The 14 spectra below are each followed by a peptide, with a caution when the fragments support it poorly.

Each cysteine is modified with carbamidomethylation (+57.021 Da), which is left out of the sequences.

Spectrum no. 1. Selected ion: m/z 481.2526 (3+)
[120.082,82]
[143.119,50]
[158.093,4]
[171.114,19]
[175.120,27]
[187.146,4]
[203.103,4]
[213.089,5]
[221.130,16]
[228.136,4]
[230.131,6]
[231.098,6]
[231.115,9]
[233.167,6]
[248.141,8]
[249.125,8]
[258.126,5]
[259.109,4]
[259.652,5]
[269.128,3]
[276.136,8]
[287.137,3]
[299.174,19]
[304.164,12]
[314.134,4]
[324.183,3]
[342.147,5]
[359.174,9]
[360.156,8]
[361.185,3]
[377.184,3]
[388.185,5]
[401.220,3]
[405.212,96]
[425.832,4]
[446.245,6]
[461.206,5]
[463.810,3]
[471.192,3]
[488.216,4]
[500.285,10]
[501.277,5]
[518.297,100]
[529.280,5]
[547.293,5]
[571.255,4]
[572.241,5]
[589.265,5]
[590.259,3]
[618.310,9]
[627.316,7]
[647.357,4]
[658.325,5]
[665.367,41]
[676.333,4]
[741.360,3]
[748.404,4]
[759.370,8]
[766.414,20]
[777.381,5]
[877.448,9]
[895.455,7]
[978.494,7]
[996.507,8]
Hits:
1. AVQFTETFLTER: 99%
Matched intensity: 86%
Explained peaks: y4 518.297, y3 405.212, F immonium 120.082, a2 143.119, y5 665.367, y1 175.120, y6 766.414, b3 299.174, b2 171.114, int(FT-CO) 221.130, y2 304.164, y4-H2O 500.285, int(QFT-H2O) 359.174, int(FT-H2O) 231.115, y7-H2O 877.448, y8 996.507, int(FT) 249.125, b7-H2O 759.370, int(QF-CO) 248.141, int(QF) 276.136, y10-H2O++ 627.316, y8-H2O 978.494, y7 895.455, b4 446.245, int(TE) 231.098, y4++ 259.652, b6-H2O 658.325, b5-H2O 529.280, int(TE-H2O) 213.089, b5 547.293, b7 777.381, y3-NH3 388.185, y5-H2O 647.357, int(TE-CO) 203.103, int(VQ) 228.136, y1-NH3 158.093, y6-H2O 748.404, b6 676.333, y2-NH3 287.137, int(QFT) 377.184, y5-H2O++ 324.183

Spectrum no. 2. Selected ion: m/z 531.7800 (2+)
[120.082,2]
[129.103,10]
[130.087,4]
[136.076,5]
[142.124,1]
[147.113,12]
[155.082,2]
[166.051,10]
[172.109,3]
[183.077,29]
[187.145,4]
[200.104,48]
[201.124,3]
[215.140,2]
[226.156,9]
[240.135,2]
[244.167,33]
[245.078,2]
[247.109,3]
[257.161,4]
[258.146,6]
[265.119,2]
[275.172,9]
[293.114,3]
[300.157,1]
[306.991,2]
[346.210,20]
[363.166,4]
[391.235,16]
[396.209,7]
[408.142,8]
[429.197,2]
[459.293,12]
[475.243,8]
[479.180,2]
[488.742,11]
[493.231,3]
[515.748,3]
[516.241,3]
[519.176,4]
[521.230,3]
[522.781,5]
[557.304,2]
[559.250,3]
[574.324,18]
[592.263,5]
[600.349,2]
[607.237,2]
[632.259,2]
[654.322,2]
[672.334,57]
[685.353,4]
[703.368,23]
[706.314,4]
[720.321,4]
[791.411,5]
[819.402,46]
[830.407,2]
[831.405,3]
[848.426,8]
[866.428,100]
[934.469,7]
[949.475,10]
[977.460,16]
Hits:
1. ITGREDFPK: 90%
Matched intensity: 38%
Explained peaks: b6 672.334, b7 819.402, y2 244.167, y3 391.235, y1 147.113, y1-H2O 129.103, y8 949.475, y2-H2O 226.156, y8++ 475.243, y7 848.426, y6++ 396.209, y6 791.411, precursor-H2O++ 522.781, a2 187.145, y1-NH3 130.087, y7-NH3 831.405, F immonium 120.082, b2 215.140, b5 557.304, b6-H2O 654.322

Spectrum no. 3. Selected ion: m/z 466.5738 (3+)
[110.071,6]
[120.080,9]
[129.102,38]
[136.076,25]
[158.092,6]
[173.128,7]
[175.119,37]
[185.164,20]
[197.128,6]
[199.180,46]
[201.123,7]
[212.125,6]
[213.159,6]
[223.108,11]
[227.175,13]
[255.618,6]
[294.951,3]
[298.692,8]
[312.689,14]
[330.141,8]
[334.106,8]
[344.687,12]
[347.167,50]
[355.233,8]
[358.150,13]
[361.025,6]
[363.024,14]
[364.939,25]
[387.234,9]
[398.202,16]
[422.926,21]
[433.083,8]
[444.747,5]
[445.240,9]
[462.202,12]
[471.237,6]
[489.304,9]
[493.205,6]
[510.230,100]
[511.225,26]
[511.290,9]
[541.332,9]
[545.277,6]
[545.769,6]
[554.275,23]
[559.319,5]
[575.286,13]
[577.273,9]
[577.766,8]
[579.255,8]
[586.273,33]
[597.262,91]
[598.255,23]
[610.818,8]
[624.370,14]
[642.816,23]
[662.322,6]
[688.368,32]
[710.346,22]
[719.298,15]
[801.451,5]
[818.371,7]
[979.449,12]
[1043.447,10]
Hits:
1. LLKGEM[Oxidation]LSYGDR: 99%
Matched intensity: 66%
Explained peaks: y4 510.230, y5 597.262, y3 347.167, a2 199.180, y1 175.119, y10++ 586.273, b6 688.368, int(M[Oxidation]LSY) 511.225, Y immonium 136.076, y10-CH4SO++ 554.275, y11++ 642.816, y6 710.346, b6-CH4SO 624.370, b2 227.175, b6++ 344.687, y9-CH4SO 979.449, int(KGEM[Oxidation]) 462.202, y9 1043.447, precursor-CH4SO+++ 445.240, b5 541.332, y10-H2O++ 577.273, y3-NH3 330.141, y5-H2O 579.255, int(GEM[Oxidation]) 334.106, y10-NH3++ 577.766, y11-CH4SO++ 610.818, int(LS) 201.123, int(LS-CO) 173.128, y4++ 255.618, y4-NH3 493.205, y1-NH3 158.092, b7 801.451, b8++ 444.747

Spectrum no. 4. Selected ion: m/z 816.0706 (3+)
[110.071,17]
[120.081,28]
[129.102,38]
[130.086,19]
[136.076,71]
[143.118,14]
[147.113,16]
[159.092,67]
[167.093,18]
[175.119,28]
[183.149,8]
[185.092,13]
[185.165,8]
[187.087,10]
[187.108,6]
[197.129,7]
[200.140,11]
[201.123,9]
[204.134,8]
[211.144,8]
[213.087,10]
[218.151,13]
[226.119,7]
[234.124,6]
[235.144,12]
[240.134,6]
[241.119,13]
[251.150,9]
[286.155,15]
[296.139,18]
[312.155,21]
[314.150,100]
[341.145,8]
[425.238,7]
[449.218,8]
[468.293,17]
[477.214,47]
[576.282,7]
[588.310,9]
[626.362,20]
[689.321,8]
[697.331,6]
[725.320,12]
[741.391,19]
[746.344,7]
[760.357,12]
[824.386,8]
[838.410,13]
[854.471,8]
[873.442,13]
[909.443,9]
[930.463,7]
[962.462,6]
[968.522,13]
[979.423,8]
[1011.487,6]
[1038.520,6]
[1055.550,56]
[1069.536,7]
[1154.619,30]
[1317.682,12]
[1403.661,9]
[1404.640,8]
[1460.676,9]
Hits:
1. [Acetyl]-PYSSGGPRVWYVSNIDGTHIAK: 90%
Matched intensity: 43%
Explained peaks: Y immonium 136.076, W immonium 159.092, y10 1055.550, y1-H2O 129.102, y11 1154.619, y6 626.362, y7 741.391, y1-NH3 130.086, y4 468.293, H immonium 110.071, y1 147.113, y2 218.151, y9 968.522, y12 1317.682, y2-H2O 200.140, y2-NH3 201.123, y8 854.471, int(VWY) 449.218, y10-NH3 1038.520

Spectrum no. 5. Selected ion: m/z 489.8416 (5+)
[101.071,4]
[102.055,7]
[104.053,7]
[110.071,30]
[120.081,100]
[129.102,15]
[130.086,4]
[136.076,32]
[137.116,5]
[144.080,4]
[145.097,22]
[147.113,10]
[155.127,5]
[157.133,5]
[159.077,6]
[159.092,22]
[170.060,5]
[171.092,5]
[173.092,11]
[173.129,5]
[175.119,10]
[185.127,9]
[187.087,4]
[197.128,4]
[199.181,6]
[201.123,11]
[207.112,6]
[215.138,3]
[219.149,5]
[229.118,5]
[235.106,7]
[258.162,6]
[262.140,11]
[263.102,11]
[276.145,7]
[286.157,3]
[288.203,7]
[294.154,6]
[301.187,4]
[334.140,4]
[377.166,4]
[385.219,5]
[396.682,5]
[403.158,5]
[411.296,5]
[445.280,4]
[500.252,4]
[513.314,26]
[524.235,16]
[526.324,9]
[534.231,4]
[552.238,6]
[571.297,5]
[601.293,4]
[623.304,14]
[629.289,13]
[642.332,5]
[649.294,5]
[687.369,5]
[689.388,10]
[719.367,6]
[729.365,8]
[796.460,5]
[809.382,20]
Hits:
1. FDASFFGVHPKQAHTM[Oxidation]DPQLR: 90%
Matched intensity: 36%
Explained peaks: F immonium 120.081, H immonium 110.071, y4 513.314, b2 263.102, y1 175.119, y2 288.203, M immonium 104.053, a2 235.106, y12++ 719.367, int(GVH) 294.154, y12-CH4SO++ 687.369, b4-H2O 403.158, Q immonium 101.071, b3 334.140

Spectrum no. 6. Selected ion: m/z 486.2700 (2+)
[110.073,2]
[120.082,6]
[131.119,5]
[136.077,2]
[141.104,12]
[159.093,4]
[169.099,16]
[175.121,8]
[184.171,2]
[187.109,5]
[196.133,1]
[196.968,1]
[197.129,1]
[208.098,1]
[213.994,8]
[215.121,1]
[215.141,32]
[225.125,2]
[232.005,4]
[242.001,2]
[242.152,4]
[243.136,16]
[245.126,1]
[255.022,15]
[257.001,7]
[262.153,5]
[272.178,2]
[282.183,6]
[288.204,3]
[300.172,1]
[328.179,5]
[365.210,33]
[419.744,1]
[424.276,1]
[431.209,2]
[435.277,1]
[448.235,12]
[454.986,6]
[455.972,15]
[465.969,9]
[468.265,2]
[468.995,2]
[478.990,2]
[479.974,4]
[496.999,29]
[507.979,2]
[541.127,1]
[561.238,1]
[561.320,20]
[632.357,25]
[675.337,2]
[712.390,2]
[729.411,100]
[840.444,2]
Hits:
1. IQ[Deamidated]PALWSR: 95%
2. IQPALWSR at M+1: 5%
Deamidation and a 13C precursor both add about 1 Da.
Matched intensity: 67%
Explained peaks under the best match: y6 729.411, y6++ 365.210, a2 215.141, y5 632.357, y4 561.320, int(PA) 169.099, b2 243.136, y3 448.235, int(PA-CO) 141.104, y1 175.121, int(PAL) 282.183, y2 262.153, W immonium 159.093, b2-H2O 225.125, int(LW-CO) 272.178, int(PALW) 468.265, y7-H2O 840.444, y3-NH3 431.209, y6-NH3 712.390, int(LW) 300.172, y2-NH3 245.126

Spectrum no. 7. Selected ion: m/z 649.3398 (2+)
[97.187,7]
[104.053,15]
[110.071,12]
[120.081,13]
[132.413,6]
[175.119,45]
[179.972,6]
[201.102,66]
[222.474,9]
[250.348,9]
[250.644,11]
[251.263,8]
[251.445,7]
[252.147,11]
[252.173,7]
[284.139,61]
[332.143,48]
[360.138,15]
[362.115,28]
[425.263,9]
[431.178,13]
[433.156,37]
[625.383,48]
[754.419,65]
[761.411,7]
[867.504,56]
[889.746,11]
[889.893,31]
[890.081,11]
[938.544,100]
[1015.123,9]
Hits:
1. [Acetyl]-WMALESILHR: 99%
Matched intensity: 63%
Explained peaks: y8 938.544, a1 201.102, y6 754.419, y7 867.504, a2 332.143, y5 625.383, y1 175.119, M immonium 104.053, b2 360.138, b3 431.178, H immonium 110.071, y3 425.263

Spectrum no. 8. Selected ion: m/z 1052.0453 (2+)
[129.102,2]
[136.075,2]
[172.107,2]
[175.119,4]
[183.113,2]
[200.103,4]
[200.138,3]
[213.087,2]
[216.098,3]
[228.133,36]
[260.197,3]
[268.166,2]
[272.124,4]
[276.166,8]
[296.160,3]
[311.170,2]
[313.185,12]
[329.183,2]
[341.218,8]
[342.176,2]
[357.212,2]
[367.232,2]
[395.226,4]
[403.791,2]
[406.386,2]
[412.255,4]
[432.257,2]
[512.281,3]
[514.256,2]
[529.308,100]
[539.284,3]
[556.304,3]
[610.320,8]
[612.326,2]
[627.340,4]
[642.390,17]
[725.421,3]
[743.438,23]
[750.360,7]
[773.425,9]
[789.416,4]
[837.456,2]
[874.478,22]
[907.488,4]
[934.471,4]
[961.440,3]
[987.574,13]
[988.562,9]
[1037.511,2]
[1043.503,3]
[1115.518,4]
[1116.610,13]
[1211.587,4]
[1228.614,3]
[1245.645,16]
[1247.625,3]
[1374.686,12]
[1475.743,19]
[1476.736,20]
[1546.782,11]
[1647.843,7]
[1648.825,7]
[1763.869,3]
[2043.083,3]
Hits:
1. LNINTATEEELMTLPGVTR at M+1: 90%
Matched intensity: 76%
Explained peaks: y5 529.308, b2 228.133, y7 743.438, y8 874.478, y13 isotope 1476.736, y13 1475.743, y6 642.390, y11 1245.645, y10 1116.610, y9 987.574, y12 1374.686, y14 1546.782, b6-NH3 610.320, b3 341.218, y2 276.166, y15 1647.843, b11-NH3 1211.587, y1 175.119, b6 627.340, b10 1115.518, y5-NH3 512.281, a2 200.138, b5-NH3 539.284, y7-H2O 725.421, b11 1228.614, int(NT) 216.098, b5 556.304, int(NIN) 342.176, int(INT-H2O) 311.170, y4 432.257, int(LPG) 268.166, int(INT) 329.183, int(LPGV) 367.232

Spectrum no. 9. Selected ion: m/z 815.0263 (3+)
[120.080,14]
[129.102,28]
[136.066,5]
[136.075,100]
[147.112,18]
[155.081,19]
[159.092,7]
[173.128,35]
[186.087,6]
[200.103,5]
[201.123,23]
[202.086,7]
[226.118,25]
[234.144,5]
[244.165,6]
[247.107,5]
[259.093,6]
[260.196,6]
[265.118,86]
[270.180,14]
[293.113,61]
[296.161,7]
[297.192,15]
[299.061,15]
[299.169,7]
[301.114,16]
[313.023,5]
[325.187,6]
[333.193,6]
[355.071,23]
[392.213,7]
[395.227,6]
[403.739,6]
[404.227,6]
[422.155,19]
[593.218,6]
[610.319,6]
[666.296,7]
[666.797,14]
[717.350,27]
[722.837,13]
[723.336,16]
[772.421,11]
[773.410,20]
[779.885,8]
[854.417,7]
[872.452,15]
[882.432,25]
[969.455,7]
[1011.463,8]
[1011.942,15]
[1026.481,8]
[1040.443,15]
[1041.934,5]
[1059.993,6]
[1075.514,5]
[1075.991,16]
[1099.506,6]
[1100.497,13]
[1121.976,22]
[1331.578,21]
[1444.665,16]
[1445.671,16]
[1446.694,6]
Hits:
1. YEEYDNAIITMMN[Deamidated]HPTDAWK: 60%
2. YEEYDN[Deamidated]AIITMMNHPTDAWK: 25%
3. YEEYDNAIITMMNHPTDAWK at M+1: 5%
Explained peaks under the best match: Y immonium 136.075, a2 265.118, b2 293.113, y1-H2O 129.102, y6 717.350, b3 422.155, y1 147.112, int(DNA) 301.114, y12 1445.671, y18++ 1075.991, y12++ 723.336, y11++ 666.797, y9 1100.497, y13++ 779.885, y17++ 1011.463, y7 854.417, y8 969.455, W immonium 159.092, y2 333.193, int(EE) 259.093, int(NA) 186.087, y3 404.227

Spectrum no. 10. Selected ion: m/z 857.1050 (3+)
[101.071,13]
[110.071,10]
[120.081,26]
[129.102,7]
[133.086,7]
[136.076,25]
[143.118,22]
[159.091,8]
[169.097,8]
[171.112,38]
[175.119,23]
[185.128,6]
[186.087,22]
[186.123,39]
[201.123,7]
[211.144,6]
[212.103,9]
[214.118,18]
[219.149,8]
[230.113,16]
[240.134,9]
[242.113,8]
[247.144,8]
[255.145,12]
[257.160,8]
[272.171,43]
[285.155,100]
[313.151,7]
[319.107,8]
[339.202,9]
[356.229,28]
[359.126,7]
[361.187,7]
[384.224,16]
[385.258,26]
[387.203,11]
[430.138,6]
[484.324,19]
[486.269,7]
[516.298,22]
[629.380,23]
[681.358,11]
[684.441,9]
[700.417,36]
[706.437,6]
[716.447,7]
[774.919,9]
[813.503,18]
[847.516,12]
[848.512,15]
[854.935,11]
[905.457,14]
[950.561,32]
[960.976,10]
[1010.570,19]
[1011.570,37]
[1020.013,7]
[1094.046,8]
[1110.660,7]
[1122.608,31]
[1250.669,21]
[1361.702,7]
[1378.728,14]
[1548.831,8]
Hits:
1. VANVFTQTCGLQQGDHLALMLPR: 99%
Matched intensity: 75%
Explained peaks: b3 285.155, y2 272.171, int(NV-CO) 186.123, b2 171.112, y6 700.417, y8 950.561, y10 1122.608, a4 356.229, F immonium 120.081, y3 385.258, y1 175.119, y5 629.380, y4 516.298, a2 143.118, int(AN) 186.087, y11 1250.669, y7 813.503, int(NV) 214.118, int(TQ) 230.113, b4 384.224, y16++ 905.457, y12 1378.728, Q immonium 101.071, y2-NH3 255.145, y12-NH3++ 681.358, y15++ 854.935, H immonium 110.071, y17-NH3++ 960.976, y14++ 774.919, int(TQ-H2O) 212.103, int(VF) 247.144, y14 1548.831, int(VF-CO) 219.149, a3 257.160, int(TCG) 319.107, y12-NH3 1361.702, int(NVF) 361.187, y18++ 1020.013, int(LP) 211.144, int(LA) 185.128

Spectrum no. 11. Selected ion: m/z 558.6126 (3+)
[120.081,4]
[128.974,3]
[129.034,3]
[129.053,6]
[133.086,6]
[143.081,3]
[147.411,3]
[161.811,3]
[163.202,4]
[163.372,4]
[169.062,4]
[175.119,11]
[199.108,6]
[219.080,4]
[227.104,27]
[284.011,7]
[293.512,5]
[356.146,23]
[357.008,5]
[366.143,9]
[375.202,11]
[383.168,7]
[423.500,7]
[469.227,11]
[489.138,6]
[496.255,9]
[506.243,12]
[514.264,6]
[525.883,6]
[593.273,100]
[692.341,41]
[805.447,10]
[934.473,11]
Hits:
1. ANQSIPEELVSMAER: 99%
Matched intensity: 75%
Explained peaks: y5 593.273, y6 692.341, int(PE) 227.104, int(PEE) 356.146, y4 506.243, y3 375.202, y8 934.473, y1 175.119, int(IPEE) 469.227, b5-H2O 496.255, b4-H2O 383.168, int(PE-CO) 199.108, b5 514.264, b2-NH3 169.062, int(SM) 219.080

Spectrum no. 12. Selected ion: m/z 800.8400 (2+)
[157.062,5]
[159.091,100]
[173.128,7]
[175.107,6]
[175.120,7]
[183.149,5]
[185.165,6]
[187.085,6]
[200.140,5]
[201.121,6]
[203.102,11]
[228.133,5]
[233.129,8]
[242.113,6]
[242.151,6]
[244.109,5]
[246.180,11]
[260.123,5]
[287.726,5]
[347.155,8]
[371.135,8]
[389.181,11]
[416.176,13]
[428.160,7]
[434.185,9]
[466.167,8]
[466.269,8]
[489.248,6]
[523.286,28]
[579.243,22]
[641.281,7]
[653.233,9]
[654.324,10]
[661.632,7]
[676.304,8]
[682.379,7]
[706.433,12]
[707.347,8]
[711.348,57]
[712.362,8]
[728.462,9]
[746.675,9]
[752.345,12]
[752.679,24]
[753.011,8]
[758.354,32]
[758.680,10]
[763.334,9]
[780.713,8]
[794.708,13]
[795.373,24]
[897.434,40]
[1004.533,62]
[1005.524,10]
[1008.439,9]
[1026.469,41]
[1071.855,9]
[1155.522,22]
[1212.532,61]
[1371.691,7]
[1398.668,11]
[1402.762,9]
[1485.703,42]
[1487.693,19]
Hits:
1. N[Deamidated]SWGEEWGMGGYVK: 99%
Matched intensity: 41%
Explained peaks: W immonium 159.091, y11 1212.532, y7 711.348, y9 1026.469, y8 897.434, y5 523.286, y10 1155.522, y2 246.180, y6 654.324, b3-H2O 371.135, y4 466.269, b4-H2O 428.160, int(WG) 244.109

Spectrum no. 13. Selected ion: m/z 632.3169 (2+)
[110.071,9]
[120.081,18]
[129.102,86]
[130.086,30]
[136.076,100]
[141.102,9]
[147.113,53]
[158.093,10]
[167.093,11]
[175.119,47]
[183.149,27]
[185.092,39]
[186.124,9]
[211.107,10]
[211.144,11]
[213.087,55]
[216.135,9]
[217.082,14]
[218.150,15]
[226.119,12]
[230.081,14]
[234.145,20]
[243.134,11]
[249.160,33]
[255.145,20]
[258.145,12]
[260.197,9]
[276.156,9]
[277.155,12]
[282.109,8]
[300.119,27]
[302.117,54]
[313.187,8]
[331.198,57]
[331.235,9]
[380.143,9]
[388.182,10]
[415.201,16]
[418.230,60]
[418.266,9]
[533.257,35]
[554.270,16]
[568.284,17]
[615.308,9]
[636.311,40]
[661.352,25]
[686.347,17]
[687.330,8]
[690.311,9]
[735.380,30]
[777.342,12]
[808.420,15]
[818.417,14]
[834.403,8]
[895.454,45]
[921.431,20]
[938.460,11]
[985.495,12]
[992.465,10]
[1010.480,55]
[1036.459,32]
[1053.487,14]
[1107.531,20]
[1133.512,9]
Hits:
1. [Carbamyl]-LPDSFKDSPSK: 99%
Matched intensity: 41%
Explained peaks: a1 129.102, y4 418.230, y3 331.198, y9 1010.480, y1 147.113, y8 895.454, y5 533.257, y1-NH3 130.086, int(PDS) 300.119, y6 661.352, y2 234.145, y10 1107.531, F immonium 120.081, y10++ 554.270, y7 808.420, y9-H2O 992.465, int(PDSFKD) 690.311, y2-H2O 216.135, int(PDS-H2O) 282.109, y3-H2O 313.187

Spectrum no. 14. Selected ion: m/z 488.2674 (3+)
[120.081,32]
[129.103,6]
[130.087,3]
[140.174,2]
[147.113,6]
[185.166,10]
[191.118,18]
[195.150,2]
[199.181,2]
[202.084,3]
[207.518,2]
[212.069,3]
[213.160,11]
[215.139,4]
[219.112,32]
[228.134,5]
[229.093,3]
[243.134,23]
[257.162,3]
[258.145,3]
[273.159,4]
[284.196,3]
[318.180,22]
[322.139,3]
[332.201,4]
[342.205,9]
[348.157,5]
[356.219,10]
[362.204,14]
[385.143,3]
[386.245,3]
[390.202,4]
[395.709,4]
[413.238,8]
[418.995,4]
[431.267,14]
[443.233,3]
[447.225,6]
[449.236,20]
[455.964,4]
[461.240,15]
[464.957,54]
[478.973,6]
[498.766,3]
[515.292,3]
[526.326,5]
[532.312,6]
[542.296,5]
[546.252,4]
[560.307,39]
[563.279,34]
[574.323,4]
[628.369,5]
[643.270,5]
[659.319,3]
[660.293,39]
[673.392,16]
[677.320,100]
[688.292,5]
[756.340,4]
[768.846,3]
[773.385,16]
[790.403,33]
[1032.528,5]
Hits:
1. FAVLEILNNSSQK: 99%
Matched intensity: 77%
Explained peaks: y6 677.320, y6-NH3 660.293, b5 560.307, y5 563.279, y7 790.403, F immonium 120.081, b2 219.112, int(LE) 243.134, b3 318.180, y4 449.236, a2 191.118, b6 673.392, y7-NH3 773.385, b4 431.267, y3 362.204, int(VL) 213.160, int(VL-CO) 185.166, int(LEI) 356.219, int(VLE) 342.205, int(AVLE) 413.238, y1 147.113, y1-H2O 129.103, a5 532.312, y9 1032.528, b5-H2O 542.296, int(LN) 228.134, y7++ 395.709, int(LE-CO) 215.139, y5-NH3 546.252, y6-H2O 659.319, y1-NH3 130.087, int(AVL) 284.196, y2-NH3 258.145, int(NS) 202.084, y2-H2O 257.162, int(NN) 229.093

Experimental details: Sampled organism(s): Homo sapiens. Cleavage enzyme: trypsin. Fragmentation by HCD.